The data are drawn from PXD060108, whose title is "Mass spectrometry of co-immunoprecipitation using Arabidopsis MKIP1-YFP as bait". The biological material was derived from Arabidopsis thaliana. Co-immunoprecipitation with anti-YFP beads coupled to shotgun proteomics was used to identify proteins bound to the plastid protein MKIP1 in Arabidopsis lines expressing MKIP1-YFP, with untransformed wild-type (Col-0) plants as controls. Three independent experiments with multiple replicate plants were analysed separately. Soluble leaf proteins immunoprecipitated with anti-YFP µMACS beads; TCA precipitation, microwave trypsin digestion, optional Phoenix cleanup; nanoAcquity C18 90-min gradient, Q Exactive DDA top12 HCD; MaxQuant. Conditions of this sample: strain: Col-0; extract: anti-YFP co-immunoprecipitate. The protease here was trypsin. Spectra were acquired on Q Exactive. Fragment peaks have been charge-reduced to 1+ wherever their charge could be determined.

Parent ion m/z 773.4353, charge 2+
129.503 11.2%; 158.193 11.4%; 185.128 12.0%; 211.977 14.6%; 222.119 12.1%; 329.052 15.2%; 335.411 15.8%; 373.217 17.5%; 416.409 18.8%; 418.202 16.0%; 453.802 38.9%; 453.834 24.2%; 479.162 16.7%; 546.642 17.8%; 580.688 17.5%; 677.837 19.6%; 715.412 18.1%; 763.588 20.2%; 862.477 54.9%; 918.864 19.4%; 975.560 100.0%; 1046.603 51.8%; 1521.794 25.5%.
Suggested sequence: AILDSALFQLTPTR
Confidence: 0.90
Mods: none
Formula: C70H116N18O21
Calculated mass: 1544.8562 Da
Precursor mass error: -0.1 ppm
Intensity explained: 45%
Bond coverage: 6 of 13
Order not fixed by the main ion series: A1-I2, L3-S5, Q9-T11, P12-R14
Identified fragments: {"975.560": "y8", "862.477": "y7", "1046.603": "y9", "715.412": "y6", "373.217": "y3", "185.128": "b2"}